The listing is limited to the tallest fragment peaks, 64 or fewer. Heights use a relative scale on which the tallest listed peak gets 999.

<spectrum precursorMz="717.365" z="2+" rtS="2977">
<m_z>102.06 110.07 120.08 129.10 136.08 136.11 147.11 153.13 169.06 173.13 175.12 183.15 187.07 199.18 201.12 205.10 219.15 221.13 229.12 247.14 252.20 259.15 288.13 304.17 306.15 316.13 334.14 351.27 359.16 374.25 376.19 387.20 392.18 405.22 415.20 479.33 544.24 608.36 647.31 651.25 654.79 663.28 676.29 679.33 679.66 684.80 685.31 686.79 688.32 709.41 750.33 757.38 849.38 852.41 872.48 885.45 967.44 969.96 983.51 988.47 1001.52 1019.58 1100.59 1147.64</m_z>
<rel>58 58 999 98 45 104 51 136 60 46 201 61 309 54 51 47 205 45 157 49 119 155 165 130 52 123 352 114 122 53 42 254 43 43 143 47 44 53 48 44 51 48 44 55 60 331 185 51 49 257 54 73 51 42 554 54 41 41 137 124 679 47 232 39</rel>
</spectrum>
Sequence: EGFVEYTEQVVK[Label:13C(6)], 0.99
Mods: a heavy SILAC label on K12
Explained intensity: 64%
Bonds covered: 10 of 11
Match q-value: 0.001
Measured neutral mass: 1432.715 Da
Order not fixed by the main ion series: E1-G2
Fragment ions:
153.13  y1 +K[Label:13C(6)]
252.20  y2 +V
351.27  y3 +V
479.33  y4 +Q
608.36  y5 +E
709.41  y6 +T
872.48  y7 +Y
1001.52  y8 +E
1100.59  y9 +V
187.07  b2 +EG
334.14  b3 +F
136.11  y1-NH3
983.51  y8-H2O
169.06  b2-H2O
316.13  b3-H2O
415.20  b4-H2O
544.24  b5-H2O
102.06  a1
306.15  a3
201.12  int VE-CO
205.10  int GF
219.15  int FV-CO
229.12  int VE
247.14  int FV
359.16  int TEQ
392.18  int VEY
120.08  imm(F)
136.08  imm(Y)

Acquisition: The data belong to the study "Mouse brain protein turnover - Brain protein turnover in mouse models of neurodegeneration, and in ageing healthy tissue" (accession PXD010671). organism=Mus musculus. Proteolysis was carried out with trypsin. Fragment spectra were generated by HCD and measured on Q Exactive.